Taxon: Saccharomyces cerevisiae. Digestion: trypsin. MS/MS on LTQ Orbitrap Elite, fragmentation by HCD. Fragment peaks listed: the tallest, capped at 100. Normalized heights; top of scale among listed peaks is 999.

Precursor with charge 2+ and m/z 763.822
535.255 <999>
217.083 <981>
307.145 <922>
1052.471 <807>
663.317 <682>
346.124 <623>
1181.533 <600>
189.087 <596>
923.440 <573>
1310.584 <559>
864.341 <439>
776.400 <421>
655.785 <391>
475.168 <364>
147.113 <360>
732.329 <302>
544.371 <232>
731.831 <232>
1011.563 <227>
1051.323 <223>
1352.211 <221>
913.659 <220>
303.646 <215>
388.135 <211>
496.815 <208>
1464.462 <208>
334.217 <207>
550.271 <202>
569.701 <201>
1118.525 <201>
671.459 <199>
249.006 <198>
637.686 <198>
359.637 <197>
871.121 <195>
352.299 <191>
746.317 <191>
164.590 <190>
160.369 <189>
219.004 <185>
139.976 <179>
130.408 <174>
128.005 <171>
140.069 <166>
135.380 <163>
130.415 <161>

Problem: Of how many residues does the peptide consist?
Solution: It has 11 residues.

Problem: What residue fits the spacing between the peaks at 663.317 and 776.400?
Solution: The gap equals 113.083 and corresponds to leucine or isoleucine (L/I), which has a residue mass of 113.084.

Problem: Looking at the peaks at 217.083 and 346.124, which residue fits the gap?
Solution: Subtraction gives 129.041, which matches the residue mass of glutamate (E) (129.043).

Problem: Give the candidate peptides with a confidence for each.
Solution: SEEEEM[+15.9949]LQK[+100.0160]C[+57.0215]K, probability 0.90

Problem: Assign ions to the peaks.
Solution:
| m/z | ion |
|---|---|
| 147.113 | y1 |
| 189.087 | a2 |
| 217.083 | b2 |
| 307.145 | y2 |
| 346.124 | b3 |
| 388.135 | internal EEE |
| 475.168 | b4 |
| 535.255 | y3 |
| 655.785 | y9^2+ |
| 663.317 | y4 |
| 776.400 | y5 |
| 864.341 | b7 |
| 923.440 | y6 |
| 1052.471 | y7 |
| 1181.533 | y8 |
| 1310.584 | y9 |